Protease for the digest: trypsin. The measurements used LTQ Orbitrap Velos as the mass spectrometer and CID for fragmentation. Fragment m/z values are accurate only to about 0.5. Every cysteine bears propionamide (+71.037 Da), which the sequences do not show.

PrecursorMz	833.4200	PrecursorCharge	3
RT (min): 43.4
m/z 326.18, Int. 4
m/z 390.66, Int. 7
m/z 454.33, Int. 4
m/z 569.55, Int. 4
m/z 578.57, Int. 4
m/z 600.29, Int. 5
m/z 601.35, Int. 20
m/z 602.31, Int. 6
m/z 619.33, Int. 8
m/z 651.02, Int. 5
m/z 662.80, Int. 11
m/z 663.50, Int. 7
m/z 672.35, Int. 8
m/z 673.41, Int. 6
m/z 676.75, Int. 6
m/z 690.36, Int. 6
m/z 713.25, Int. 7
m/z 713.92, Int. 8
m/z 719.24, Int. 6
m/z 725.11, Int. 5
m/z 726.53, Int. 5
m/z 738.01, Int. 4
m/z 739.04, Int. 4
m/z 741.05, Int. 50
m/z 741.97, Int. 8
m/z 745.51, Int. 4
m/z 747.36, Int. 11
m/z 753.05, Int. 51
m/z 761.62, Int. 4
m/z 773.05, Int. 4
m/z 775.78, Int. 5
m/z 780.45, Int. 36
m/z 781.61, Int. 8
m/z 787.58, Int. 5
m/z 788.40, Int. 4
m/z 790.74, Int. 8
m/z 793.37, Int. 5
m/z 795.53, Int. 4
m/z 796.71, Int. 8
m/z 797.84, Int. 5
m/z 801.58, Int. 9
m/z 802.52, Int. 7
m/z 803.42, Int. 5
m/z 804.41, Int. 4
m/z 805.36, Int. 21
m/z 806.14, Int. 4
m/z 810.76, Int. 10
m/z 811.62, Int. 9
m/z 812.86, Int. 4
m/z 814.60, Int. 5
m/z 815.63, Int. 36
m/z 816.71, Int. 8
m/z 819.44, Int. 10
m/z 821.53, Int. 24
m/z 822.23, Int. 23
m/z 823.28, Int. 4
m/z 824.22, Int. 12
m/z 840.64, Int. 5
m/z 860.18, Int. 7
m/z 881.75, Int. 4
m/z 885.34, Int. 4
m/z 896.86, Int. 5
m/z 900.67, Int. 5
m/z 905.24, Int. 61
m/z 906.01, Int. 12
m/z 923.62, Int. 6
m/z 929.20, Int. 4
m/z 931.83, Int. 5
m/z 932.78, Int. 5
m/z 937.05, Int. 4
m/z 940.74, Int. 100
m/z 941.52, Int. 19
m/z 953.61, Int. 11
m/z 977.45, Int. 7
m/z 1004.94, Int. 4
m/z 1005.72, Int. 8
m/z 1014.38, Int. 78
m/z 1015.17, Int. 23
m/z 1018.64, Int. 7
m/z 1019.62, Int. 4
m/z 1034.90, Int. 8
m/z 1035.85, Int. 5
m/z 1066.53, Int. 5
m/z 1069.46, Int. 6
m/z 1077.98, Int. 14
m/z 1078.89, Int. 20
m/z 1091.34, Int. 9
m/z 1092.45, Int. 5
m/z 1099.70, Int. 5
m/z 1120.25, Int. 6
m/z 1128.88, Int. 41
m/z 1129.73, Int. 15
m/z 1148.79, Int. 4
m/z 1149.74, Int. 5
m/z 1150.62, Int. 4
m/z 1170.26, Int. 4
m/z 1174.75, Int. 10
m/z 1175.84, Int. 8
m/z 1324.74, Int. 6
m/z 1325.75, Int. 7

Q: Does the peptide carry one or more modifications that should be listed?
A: None to report.

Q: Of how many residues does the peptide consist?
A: Peptide length = 22 residues.

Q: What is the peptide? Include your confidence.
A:
1) EITQFAEAQRPQGYVPHDLGNK (near certain, 99%)

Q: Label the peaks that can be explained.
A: y7 (780.45), y10 +GYV (1099.70), y12 +PQ (1324.74), y12(2+) (662.80), y13(2+) +R (741.05), y14(2+) +Q (805.36), y15(2+) +A (840.64), y16(2+) +E (905.24), y17(2+) +A (940.74), y18(2+) +F (1014.38), y19(2+) +Q (1077.98), y20(2+) +T (1128.88), y20(3+) (753.05), y21(3+) +I (790.74), b5 (619.33), b6 +A (690.36), b7 +E (819.44), b9 +AQ (1018.64), b10 +R (1174.75), b14(2+) (810.76), b19(2+) (1091.34), b3-18 (326.18), b5-18 (601.35), b6-18 (672.35), b14-18(2+) or b7-18 (801.58), y7 isotope (781.61), b9 isotope (1019.62), b10 isotope (1175.84)

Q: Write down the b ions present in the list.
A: b5, b6, b7, b9, b10, b14 and b19.